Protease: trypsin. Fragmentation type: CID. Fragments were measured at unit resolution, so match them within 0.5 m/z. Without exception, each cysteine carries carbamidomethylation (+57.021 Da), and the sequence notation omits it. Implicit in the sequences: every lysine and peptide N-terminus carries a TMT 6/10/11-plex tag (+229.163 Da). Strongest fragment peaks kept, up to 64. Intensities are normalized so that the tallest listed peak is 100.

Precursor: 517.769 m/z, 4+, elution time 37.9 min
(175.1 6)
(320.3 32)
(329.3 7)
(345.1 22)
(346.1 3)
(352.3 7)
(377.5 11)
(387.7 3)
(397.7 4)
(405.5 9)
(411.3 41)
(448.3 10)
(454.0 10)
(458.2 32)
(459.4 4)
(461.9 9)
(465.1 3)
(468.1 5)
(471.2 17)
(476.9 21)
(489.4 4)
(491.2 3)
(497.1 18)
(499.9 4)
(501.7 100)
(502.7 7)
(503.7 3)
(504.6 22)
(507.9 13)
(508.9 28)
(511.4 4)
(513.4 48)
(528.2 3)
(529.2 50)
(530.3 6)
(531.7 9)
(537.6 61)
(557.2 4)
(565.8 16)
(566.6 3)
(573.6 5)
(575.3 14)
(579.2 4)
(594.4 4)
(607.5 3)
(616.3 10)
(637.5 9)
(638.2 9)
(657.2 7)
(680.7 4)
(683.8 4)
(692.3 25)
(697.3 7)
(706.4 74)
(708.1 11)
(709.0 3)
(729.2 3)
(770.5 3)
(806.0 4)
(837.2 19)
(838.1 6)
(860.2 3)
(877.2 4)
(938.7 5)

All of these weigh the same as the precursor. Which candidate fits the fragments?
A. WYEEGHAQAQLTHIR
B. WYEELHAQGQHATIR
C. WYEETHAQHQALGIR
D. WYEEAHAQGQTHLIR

WYEETHAQHQALGIR, labeled C. Ion types: b and y; matched: 13 for A, 11 for B, 29 for C and 13 for D.

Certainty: 0.99
Explained peaks:
y1	175.1
y3	345.1
y4	458.2
y5	529.2
y6	657.2
y7^2	397.7
y8^2	461.9
y10^2	565.8
y10^3	377.5
y11^2	616.3
y11^3	411.3
y12^2	680.7
b2	579.2
b3	708.1
b4	837.2
b8^2	638.2
b9^2	706.4
b9^3	471.2
b10^2	770.5
b11^3	537.6
b12^3	575.3
y9^2 or y13^3	497.1
parent-18^4	513.4
y4 iso1	459.4
y5 iso1	530.3
b3 iso1	709.0
b4 iso1	838.1